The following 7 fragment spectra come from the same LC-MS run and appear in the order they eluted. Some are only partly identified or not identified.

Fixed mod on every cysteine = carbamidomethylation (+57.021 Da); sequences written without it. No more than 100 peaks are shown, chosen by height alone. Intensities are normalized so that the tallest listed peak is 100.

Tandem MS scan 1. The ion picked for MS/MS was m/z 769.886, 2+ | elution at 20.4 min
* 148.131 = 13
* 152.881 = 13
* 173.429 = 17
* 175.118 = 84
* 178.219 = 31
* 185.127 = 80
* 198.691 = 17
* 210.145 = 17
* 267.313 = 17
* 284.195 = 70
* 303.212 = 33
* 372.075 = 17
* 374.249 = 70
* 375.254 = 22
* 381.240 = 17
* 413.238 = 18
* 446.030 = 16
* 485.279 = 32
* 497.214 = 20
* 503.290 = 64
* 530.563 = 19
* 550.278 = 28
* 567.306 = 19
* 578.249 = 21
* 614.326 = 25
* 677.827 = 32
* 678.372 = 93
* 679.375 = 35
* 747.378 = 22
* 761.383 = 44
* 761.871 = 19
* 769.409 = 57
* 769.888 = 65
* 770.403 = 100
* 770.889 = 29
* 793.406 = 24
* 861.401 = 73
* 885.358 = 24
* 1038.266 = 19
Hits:
1) IAVIEKDNEEAKR, carrying an aluminium ion in place of three protons (+23.958 Da) at an undetermined site: 0.90
From protein: Elongation factor Ts (tsf, A5FJI4); Observed mass: 1537.757 Da
Annotated peaks: 175.118 y1; 303.212 y2; 374.249 y3; 503.290 y4; 861.401 y7; 677.827 y11++; 185.127 b2; 284.195 b3; 550.278 b5; 678.372 b6; 793.406 b7; 485.279 y4-H2O; 614.326 y5-H2O; 769.888 precursor++; 375.254 y3 13C; 679.375 b6 13C

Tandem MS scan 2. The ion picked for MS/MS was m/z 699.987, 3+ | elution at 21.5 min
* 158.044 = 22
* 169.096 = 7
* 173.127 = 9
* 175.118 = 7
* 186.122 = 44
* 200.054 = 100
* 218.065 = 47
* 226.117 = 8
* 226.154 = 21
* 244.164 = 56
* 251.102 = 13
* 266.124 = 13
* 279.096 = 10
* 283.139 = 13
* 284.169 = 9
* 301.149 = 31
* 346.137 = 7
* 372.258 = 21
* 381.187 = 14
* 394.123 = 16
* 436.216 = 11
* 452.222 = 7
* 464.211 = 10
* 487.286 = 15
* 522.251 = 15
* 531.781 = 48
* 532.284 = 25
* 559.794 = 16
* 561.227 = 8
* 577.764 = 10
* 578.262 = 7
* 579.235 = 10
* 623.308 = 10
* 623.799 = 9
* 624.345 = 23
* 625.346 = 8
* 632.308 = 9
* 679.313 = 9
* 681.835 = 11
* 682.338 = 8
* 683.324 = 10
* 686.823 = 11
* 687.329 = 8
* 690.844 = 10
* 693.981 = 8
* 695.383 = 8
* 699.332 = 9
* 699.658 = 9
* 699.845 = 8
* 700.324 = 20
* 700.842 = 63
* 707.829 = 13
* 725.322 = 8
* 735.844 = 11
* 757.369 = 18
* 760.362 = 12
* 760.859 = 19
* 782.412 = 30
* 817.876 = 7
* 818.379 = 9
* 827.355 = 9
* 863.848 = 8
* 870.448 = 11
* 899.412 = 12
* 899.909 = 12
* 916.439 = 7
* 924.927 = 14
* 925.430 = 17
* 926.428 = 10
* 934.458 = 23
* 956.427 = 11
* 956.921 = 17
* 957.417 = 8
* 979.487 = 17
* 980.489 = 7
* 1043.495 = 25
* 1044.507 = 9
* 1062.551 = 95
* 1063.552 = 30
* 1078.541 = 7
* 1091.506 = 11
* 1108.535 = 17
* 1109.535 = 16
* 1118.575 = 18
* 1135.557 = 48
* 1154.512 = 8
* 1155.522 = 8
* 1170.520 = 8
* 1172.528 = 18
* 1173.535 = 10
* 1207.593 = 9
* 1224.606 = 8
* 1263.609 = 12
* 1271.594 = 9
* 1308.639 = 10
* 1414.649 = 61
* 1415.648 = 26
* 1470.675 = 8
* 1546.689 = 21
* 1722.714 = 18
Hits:
1) GKDYN[+0.9840]FTVENM[+15.9949]SAHDKPK: 0.95
From protein: Outermembrane protein (Fjoh_3514, A5FE38); Observed mass: 2096.939 Da
Annotated peaks: 244.164 y2; 372.258 y3; 487.286 y4; 624.345 y5; 695.383 y6; 782.412 y7; 1043.495 y9; 522.251 y9++; 1172.528 y10; 1271.594 y11; 686.823 y12++; 760.362 y13++; 817.876 y14++; 899.412 y15++; 956.921 y16++; 186.122 b2; 301.149 b3; 464.211 b4; 579.235 b5; 827.355 b7; 863.848 b15++; 226.154 y2-H2O; 979.487 y9-CH4SO; 1108.535 y10-CH4SO; 1154.512 y10-H2O; 577.764 y10-H2O++; 169.096 b2-NH3; 283.139 b3-H2O; 561.227 b5-H2O; 436.216 a4; 693.981 precursor-H2O+++; 381.187 internal HDK; 394.123 internal DYN[+0.9840]; 452.222 internal AHDK; 578.262 y10-H2O++ 13C; 625.346 y5 13C; 687.329 y12++ 13C; 760.859 y13++ 13C; 818.379 y14++ 13C; 899.909 y15++ 13C; 957.417 y16++ 13C; 980.489 y9-CH4SO 13C; 1044.507 y9 13C; 1109.535 y10-CH4SO 13C; 1155.522 y10-H2O 13C; 1173.535 y10 13C

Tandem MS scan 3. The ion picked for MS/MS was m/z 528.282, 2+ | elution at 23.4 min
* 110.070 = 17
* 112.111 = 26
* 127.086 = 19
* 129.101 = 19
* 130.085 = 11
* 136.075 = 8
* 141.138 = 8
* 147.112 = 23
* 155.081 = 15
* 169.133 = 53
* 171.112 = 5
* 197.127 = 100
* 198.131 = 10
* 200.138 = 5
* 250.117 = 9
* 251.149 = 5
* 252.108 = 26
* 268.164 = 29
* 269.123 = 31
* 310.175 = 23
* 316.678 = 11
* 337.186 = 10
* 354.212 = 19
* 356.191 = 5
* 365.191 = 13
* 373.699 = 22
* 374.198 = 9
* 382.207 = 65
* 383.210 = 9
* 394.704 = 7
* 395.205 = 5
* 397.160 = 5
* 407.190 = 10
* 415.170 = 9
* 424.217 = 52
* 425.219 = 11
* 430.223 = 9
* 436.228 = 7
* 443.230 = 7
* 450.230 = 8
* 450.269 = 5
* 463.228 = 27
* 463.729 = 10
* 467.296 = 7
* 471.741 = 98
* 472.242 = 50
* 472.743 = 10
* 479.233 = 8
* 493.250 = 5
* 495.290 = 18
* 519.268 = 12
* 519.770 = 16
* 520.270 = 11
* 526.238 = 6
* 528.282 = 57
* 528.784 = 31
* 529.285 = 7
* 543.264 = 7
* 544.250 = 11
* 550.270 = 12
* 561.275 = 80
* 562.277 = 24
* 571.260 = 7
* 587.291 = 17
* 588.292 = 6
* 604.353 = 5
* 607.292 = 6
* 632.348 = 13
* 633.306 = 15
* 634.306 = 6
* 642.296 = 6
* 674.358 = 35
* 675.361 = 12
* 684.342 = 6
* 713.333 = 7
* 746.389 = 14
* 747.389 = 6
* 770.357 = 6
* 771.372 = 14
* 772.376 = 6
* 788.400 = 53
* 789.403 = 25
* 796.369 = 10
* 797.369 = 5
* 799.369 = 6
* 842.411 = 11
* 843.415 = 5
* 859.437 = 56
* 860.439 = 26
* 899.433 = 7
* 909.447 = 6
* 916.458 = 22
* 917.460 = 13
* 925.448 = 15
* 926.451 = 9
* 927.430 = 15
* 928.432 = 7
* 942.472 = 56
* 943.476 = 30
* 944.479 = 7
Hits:
1) [+26.0157]-IGANIHNYK: 0.40
2) another sequence or form: 0.60
Observed mass: 1054.549 Da
Annotated peaks: 147.112 y1; 310.175 y2; 424.217 y3; 561.275 y4; 674.358 y5; 788.400 y6; 394.704 y6++; 859.437 y7; 430.223 y7++; 916.458 y8; 197.127 b2; 268.164 b3; 382.207 b4; 495.290 b5; 632.348 b6; 316.678 b6++; 746.389 b7; 373.699 b7++; 909.447 b8; 129.101 y1-H2O; 130.085 y1-NH3; 407.190 y3-NH3; 543.264 y4-H2O; 544.250 y4-NH3; 771.372 y6-NH3; 842.411 y7-NH3; 899.433 y8-NH3; 112.111 a1; 169.133 a2; 354.212 a4; 467.296 a5; 604.353 a6; 519.770 precursor-NH3++; 528.282 precursor++; 251.149 internal IH; 252.108 internal HN; 356.191 internal GANI; 365.191 internal NIH; 415.170 internal HNY; 436.228 internal ANIH; 479.233 internal NIHN; 110.070 imm H; 136.075 imm Y; 198.131 b2 13C; 374.198 b7++ 13C; 383.210 b4 13C; 395.205 y6++ 13C; 425.219 y3 13C; 520.270 precursor-NH3++ 13C; 528.784 precursor++ 13C; 529.285 precursor++ 13C2; 562.277 y4 13C; 675.361 y5 13C; 747.389 b7 13C; 772.376 y6-NH3 13C; 789.403 y6 13C; 843.415 y7-NH3 13C; 860.439 y7 13C; 917.460 y8 13C

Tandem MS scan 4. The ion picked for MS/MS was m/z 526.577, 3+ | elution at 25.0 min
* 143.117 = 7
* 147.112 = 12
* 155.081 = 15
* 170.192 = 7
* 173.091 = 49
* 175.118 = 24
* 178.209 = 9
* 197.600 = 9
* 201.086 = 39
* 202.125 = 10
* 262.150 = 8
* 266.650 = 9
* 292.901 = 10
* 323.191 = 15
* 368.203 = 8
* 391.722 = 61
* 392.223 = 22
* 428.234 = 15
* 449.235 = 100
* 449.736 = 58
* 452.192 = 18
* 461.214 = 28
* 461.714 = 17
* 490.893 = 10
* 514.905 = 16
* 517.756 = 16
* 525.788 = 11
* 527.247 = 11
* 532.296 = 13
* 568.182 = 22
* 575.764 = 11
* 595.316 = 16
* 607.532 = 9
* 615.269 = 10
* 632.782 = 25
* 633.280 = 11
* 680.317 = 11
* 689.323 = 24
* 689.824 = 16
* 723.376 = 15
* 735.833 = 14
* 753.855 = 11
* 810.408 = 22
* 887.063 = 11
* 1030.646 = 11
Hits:
1) AEIDDIDHLSNRR + an aluminium ion in place of three protons (+23.958 Da) (site open): 0.90
From protein: DNA-directed RNA polymerase subunit beta (rpoB, A5FIJ3); Observed mass: 1576.709 Da
Annotated peaks: 175.118 y1; 532.296 y4; 266.650 y4++; 323.191 y5++; 391.722 y6++; 461.214 y7++; 517.756 y8++; 632.782 y10++; 689.323 y11++; 201.086 b2; 428.234 y3-NH3; 680.317 y11-H2O++; 173.091 a2; 392.223 y6++ 13C; 461.714 y7++ 13C; 633.280 y10++ 13C; 689.824 y11++ 13C

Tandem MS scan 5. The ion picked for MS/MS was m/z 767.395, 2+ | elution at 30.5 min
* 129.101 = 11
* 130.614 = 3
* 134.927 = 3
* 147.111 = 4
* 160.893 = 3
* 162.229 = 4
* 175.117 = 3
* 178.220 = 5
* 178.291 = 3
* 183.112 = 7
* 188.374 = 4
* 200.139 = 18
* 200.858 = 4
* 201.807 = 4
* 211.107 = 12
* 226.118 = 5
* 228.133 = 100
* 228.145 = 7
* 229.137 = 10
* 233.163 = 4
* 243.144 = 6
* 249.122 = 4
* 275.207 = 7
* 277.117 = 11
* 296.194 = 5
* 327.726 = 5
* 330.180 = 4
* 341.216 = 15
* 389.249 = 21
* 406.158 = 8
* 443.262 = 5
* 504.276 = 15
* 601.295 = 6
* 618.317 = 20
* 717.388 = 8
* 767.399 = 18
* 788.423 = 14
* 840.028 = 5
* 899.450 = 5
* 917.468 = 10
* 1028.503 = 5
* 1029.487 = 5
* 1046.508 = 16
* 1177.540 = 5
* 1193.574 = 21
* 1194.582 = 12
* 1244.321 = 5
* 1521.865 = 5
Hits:
1) INIFEEAVNN[+0.9840]NKK: 0.90
2) INIFEEAVNNN[+0.9840]KK: 0.05
Positional isomers that this scan does not fully resolve.
From protein: Thioredoxin peroxidase (Fjoh_2117, A5FI28); Observed mass: 1532.775 Da
Annotated peaks for the leading candidate: 147.111 y1; 275.207 y2; 389.249 y3; 504.276 y4; 618.317 y5; 717.388 y6; 788.423 y7; 917.468 y8; 1046.508 y9; 1193.574 y10; 228.133 b2; 341.216 b3; 129.101 y1-H2O; 601.295 y5-NH3; 1028.503 y9-H2O; 1029.487 y9-NH3; 211.107 b2-NH3; 899.450 b8-NH3; 200.139 a2; 767.399 precursor++; 243.144 internal NK; 249.122 internal FE-CO; 277.117 internal FE; 406.158 internal FEE; 229.137 b2 13C; 1194.582 y10 13C

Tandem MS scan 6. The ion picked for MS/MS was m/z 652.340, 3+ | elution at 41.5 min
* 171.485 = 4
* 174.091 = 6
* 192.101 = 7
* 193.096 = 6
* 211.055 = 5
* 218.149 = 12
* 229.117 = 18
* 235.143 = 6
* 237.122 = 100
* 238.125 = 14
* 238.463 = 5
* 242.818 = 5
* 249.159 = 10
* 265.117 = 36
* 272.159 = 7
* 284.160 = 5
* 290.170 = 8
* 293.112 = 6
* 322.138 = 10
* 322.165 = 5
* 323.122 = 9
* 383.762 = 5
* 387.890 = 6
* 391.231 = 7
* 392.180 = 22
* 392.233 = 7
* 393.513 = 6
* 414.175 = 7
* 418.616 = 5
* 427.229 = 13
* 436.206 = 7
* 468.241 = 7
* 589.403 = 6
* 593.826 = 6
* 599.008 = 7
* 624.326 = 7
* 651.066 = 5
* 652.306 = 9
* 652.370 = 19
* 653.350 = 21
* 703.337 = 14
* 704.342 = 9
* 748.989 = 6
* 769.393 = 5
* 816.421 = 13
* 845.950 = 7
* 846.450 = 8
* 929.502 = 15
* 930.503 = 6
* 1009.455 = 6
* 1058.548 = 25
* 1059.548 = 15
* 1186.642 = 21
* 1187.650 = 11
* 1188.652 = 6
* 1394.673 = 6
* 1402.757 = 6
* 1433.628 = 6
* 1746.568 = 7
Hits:
1) TYVEYIKELIFEHE[+14.0157]K: 0.90
From protein: PAS/PAC sensor protein (Fjoh_2525, A5FGW8); Observed mass: 1953.998 Da
Annotated peaks: 290.170 y2; 427.229 y3; 703.337 y5; 816.421 y6; 929.502 y7; 1058.548 y8; 1186.642 y9; 593.826 y9++; 845.950 y13++; 265.117 b2; 272.159 y2-H2O; 237.122 a2; 229.117 internal VE; 293.112 internal EY; 392.180 internal YVE; 414.175 internal FEH; 238.125 a2 13C; 704.342 y5 13C; 846.450 y13++ 13C; 930.503 y7 13C; 1059.548 y8 13C; 1187.650 y9 13C; 1188.652 y9 13C2

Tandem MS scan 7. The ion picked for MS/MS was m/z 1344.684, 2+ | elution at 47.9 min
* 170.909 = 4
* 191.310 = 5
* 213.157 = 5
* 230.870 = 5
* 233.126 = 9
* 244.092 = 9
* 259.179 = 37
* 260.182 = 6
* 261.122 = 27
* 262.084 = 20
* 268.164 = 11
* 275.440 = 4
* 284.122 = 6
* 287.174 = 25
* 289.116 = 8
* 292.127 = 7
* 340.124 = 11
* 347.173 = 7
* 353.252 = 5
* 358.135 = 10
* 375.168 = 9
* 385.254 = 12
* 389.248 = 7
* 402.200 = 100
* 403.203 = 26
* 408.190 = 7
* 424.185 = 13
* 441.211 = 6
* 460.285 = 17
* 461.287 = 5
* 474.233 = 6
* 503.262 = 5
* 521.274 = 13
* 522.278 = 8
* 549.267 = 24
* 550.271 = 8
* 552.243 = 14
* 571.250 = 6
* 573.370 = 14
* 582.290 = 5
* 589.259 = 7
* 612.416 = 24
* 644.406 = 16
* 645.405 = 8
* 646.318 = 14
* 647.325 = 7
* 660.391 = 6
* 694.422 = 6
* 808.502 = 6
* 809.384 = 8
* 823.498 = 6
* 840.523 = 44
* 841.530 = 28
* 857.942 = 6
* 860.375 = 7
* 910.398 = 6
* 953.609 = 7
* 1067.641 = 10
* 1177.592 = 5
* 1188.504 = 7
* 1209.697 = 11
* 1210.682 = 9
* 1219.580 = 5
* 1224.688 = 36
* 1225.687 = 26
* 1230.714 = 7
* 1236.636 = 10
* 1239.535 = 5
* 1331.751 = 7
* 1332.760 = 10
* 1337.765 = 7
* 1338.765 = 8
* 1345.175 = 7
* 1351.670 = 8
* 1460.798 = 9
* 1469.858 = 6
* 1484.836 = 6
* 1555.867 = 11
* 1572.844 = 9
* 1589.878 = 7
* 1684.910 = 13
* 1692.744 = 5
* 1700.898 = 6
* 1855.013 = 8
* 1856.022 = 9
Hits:
1) [+26.0157]-LFDFPYYQQETYNLPVALANKK: 0.90
From protein: AMP-dependent synthetase and ligase (Fjoh_4728, A5FAN8); Observed mass: 2687.353 Da
Annotated peaks: 389.248 y3; 460.285 y4; 573.370 y5; 644.406 y6; 840.523 y8; 953.609 y9; 1067.641 y10; 1230.714 y11; 1331.751 y12; 1460.798 y13; 287.174 b2; 402.200 b3; 549.267 b4; 646.318 b5; 809.384 b6; 823.498 y8-NH3; 259.179 a2; 521.274 a4; 233.126 internal PY-CO; 261.122 internal PY; 268.164 internal PVA; 292.127 internal YQ; 408.190 internal FPY; 424.185 internal PYY; 552.243 internal PYYQ; 571.250 internal FPYY; 260.182 a2 13C; 403.203 b3 13C; 461.287 y4 13C; 522.278 a4 13C; 550.271 b4 13C; 645.405 y6 13C; 647.325 b5 13C; 841.530 y8 13C; 1332.760 y12 13C

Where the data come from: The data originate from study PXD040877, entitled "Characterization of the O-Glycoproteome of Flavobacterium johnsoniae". Sample organism: Flavobacterium johnsoniae UW101. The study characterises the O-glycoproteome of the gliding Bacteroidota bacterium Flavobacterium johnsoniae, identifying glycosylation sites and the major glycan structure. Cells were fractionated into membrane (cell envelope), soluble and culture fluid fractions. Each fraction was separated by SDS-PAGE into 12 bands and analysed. Recorded for this sample: strain: UW101; material: soluble fraction; extract: SDS-PAGE gel bands, trypsin digest. Digestion was done with trypsin. Tandem mass spectra were obtained on Orbitrap Fusion Lumos.